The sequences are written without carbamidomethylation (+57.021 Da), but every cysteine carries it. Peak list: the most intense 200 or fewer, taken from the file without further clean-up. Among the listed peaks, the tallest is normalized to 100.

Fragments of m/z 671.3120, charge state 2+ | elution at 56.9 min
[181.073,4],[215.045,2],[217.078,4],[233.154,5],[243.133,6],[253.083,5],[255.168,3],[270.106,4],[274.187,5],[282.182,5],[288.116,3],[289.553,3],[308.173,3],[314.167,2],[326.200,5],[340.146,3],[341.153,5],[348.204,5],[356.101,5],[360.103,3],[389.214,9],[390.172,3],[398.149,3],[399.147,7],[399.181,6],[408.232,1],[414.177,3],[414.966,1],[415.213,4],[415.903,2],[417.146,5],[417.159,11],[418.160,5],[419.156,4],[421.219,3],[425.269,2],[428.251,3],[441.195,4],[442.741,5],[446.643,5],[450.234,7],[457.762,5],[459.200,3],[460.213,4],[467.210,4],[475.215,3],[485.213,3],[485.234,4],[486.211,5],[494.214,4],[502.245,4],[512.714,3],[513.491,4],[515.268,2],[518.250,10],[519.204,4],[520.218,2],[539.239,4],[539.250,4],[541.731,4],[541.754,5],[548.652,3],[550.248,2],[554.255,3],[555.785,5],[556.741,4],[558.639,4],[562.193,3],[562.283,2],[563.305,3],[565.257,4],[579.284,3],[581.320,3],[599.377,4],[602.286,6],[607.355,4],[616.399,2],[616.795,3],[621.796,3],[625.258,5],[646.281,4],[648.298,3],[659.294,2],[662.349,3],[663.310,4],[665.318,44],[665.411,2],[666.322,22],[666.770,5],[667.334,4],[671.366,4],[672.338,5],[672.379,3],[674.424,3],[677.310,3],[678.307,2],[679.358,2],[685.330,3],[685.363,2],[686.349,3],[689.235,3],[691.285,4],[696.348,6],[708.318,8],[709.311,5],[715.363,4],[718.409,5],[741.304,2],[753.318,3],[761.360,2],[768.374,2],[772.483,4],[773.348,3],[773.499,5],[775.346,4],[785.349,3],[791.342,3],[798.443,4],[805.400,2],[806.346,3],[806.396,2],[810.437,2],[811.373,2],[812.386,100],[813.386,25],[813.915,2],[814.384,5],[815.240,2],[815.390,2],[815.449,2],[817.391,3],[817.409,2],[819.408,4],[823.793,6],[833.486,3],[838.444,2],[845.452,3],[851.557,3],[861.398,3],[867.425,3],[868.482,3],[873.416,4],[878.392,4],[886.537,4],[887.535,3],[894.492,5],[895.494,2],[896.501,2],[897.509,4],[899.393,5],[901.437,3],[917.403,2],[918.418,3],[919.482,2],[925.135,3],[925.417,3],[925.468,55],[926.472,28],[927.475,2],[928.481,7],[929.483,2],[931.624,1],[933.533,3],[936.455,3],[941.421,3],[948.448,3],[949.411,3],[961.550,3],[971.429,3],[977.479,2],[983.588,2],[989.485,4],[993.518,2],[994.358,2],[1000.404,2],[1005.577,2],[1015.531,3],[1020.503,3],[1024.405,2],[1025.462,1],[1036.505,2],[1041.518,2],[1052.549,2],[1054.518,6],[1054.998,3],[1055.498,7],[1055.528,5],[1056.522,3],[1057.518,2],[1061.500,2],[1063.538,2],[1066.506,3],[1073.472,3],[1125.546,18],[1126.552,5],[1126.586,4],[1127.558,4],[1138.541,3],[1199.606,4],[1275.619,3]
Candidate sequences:
#1 DTAELFFEDVR (very strong)
Mods: none
Molecular formula: C60H88N14O21
Calculated monoisotopic mass: 1340.6248 Da
Explained intensity: 41%
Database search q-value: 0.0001
Measured neutral mass: 1340.609 Da
Specificity: one end was not made by the enzyme
Residues whose order the peaks leave open: D1-T2, V10-R11
Interpreted peaks: b2+ at 217.078; internal EL at 243.133; b3-H2O+ at 270.106; y2+ at 274.187; b3+ at 288.116; internal AEL at 314.167; y3+ at 389.214; b4-H2O+ at 399.147; internal TAEL at 415.213; b4+ at 417.159; b4+ 13C at 418.160; y4+ at 518.250; y5-NH3+ at 648.298; b6-H2O+ at 659.294; y5+ at 665.318; y5+ 13C at 666.322; b6+ at 677.310; y6+ at 812.386; y6+ 13C at 813.386; y6+ 13C2 at 814.384; y6+ 13C3 at 815.390; y7+ at 925.468; y7+ 13C at 926.472; y7+ 13C2 at 927.475; y8-H2O+ at 1036.505; y8+ at 1054.518; y8+ 13C at 1055.528; y9+ at 1125.546; y9+ 13C at 1126.552; y9+ 13C2 at 1127.558

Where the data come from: The sample: organism: Macaca fascicularis; material: sperm. The proteins underwent trypsin digestion. Acquisition was done on timsTOF Pro.